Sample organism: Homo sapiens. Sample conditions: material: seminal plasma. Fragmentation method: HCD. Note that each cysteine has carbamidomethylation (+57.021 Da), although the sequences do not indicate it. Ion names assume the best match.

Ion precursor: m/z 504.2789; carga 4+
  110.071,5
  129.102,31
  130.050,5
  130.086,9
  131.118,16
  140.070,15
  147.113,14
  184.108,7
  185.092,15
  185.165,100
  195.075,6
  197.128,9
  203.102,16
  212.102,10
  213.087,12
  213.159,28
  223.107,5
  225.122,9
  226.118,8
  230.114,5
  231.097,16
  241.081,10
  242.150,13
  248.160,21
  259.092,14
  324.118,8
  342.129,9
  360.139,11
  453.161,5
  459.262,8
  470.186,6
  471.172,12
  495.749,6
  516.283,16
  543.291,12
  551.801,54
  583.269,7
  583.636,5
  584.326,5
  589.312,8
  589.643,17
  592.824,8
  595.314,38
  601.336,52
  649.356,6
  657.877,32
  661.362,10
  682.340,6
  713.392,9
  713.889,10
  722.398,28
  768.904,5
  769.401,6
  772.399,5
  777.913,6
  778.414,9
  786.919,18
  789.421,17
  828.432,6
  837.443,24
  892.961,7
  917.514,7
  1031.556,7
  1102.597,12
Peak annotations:
y1-H2O: 129.102
y1-NH3: 130.086
y1: 147.113
a2: 185.165
internal TE-CO: 203.102
internal QT-H2O: 212.102
internal TE-H2O: 213.087
b2: 213.159
internal QT: 230.114
internal TE: 231.097
internal EE-H2O: 241.081
internal LQ: 242.150
y2: 248.160
internal EE: 259.092
internal TEE-H2O: 342.129
internal TEE: 360.139
y7++: 459.262
y8++: 516.283
y9-NH3++: 543.291
y9++: 551.801
y10-NH3++: 592.824
y10++: 601.336
y11++: 657.877
y5: 661.362
b6-H2O: 682.340
y12-H2O++: 713.392
y12-NH3++: 713.889
y12++: 722.398
y6-NH3: 772.399
y13-H2O++: 777.913
y13-H2O++ isotope: 778.414
y13++: 786.919
y6: 789.421
y14-H2O++: 828.432
y14++: 837.443
y15-NH3++: 892.961
y7: 917.514
y8: 1031.556
y9: 1102.597
Top candidate: VLQTEELVANKQQRETK
Confidence in the match: 99%
Mods: none
Formula: C85H148N26O30
Theoretical neutral mass: 2013.0855 Da
Mass error: +0.5 ppm
Cleavages seen: 13 of 16
Protein's organism: Homo sapiens
Residues whose order the peaks leave open: V1-L2, Q13-E15